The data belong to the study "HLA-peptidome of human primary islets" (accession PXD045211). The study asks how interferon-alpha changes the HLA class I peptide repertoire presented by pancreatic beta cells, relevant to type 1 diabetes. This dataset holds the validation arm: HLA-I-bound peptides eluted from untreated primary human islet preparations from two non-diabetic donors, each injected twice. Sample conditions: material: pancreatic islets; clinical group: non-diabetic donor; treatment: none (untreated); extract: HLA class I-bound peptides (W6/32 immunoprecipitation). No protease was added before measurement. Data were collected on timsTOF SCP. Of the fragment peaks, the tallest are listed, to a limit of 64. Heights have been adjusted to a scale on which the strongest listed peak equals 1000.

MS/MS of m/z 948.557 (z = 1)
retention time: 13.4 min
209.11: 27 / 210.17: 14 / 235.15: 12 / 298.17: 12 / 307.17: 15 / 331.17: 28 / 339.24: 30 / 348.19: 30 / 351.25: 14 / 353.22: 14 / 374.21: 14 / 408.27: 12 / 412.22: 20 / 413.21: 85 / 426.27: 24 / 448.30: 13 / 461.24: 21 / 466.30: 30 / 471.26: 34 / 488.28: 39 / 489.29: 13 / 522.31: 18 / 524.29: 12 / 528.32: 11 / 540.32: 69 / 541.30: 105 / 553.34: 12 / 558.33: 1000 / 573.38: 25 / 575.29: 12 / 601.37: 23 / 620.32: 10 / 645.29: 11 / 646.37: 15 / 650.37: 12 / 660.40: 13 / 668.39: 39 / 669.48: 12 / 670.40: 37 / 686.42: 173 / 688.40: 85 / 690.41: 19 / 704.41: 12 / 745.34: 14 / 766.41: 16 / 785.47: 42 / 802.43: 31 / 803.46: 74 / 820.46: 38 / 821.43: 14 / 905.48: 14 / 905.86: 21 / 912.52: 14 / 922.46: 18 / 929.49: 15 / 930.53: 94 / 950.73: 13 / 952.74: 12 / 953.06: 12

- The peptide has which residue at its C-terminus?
  It is lysine (K).

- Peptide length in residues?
  Number of residues: 8.

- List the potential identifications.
  YVKPLSNK
Conf.: almost certain, 99%
Runners-up: -

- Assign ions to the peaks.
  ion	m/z
y3	348.19
y5	558.33
y6	686.42
y7	785.47
b4	488.28
b5	601.37
b6	688.40
b7	802.43
y5-H2O	540.32
y5-NH3	541.30
y6-H2O	668.39
b4-NH3	471.26
b6-H2O	670.40
a2	235.15
a5	573.38
a6	660.40
precursor-H2O	930.53
internal PLS	298.17
internal KPL	339.24
internal PLSN	412.22
internal KPLS	426.27
b4 M+1	489.29

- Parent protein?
  Peroxisomal acyl-coenzyme A oxidase 1 (ACOX1, Q15067), residues 265 to 272.